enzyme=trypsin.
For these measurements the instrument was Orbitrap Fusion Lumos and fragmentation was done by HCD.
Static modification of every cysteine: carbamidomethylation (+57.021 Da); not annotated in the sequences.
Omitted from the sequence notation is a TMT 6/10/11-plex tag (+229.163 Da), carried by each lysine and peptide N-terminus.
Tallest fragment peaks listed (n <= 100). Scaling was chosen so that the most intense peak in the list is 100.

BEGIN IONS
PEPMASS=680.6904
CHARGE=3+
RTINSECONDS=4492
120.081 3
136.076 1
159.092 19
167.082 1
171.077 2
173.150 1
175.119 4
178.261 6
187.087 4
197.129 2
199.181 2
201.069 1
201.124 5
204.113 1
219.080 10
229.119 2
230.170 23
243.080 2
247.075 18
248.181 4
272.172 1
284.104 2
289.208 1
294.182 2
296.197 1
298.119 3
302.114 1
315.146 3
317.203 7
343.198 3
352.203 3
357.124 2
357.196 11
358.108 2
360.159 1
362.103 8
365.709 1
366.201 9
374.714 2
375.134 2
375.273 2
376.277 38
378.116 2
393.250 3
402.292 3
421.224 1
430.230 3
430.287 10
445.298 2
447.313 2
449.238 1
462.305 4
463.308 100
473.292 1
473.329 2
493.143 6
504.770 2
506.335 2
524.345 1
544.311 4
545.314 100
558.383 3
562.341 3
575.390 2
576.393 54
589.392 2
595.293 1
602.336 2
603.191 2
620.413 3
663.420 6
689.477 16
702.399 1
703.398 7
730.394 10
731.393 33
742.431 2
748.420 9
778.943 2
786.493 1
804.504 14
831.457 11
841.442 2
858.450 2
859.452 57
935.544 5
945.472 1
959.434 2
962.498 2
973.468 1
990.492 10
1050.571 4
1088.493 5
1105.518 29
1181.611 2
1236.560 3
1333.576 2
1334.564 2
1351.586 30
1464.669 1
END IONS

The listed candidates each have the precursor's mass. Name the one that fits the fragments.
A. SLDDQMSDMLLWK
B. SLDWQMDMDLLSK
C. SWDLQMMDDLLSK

B; SLDWQMDMDLLSK. The number of matched b and y ions is 4 for A, 18 for B and 14 for C.

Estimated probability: 99%
Marked peaks: b3 = 545.31 | y2 = 463.31 | b5 = 859.45 | y3 = 576.39 | y1 = 376.28 | b4 = 731.39 | b9 = 1351.59 | b7 = 1105.52 | tag ion = 230.17 | imm(W) = 159.09 | internal MD = 247.08 | y4 = 689.48 | y5 = 804.50 | a5 = 831.46 | b2 = 430.29 | internal MD-CO = 219.08 | b6 = 990.49 | internal DMD = 362.10 | a4 = 703.40 | b1 = 317.20 | internal MDMD = 493.14 | b7-NH3 = 1088.49 | internal LS = 201.12 | y6 = 935.54 | y7 = 1050.57 | y3-H2O = 558.38 | internal WQ = 315.15 | a2 = 402.29 | b8 = 1236.56 | y8 = 1181.61 | b9-NH3 = 1334.56 | a6 = 962.50 | b9-H2O = 1333.58 | y2-H2O = 445.30 | internal QMD = 375.13 | internal LD = 229.12 | b5-H2O = 841.44 | internal MDM = 378.12 | b10 = 1464.67 | y5-H2O = 786.49 | b6-NH3 = 973.47 | a1 = 289.21 | internal DW = 302.11 | internal MDL = 360.16